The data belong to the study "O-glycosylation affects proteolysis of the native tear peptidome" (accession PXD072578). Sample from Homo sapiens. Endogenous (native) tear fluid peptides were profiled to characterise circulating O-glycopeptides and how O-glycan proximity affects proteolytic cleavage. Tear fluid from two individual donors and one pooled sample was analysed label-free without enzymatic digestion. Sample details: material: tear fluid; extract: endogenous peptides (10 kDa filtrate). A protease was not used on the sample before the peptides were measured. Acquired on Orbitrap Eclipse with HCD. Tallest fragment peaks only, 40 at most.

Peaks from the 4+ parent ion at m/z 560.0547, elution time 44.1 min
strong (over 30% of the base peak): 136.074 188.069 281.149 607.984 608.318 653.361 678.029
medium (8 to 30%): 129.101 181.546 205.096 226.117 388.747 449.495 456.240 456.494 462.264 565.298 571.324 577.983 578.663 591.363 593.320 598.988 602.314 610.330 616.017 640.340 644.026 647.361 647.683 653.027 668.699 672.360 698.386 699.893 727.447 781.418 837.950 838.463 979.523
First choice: LARLHGKTTYEKYLGPQYV
Reliability: 90%
Modifications: none | Share of listed intensity explained: 30% | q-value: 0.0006 | Protein: Lactotransferrin (LTF, P02788) | Observed mass: 2236.190 Da | Order not fixed by the main ion series: L1-H5, G6-K7, T8-Y10, E11-K12, Y18-V19
Peak labels:
- y2+ +YV, 281.149
- b5+, 591.363
- b7++ +GK, 388.747
- b10++ +TTY, 571.324
- b12++ +EK, 699.893
- b13++ +Y, 781.418
- b14++ +L, 837.950
- b15+++ +G, 577.983
- b16+++ +P, 610.330
- b17+++ +Q, 653.027
- immonium Y, 136.074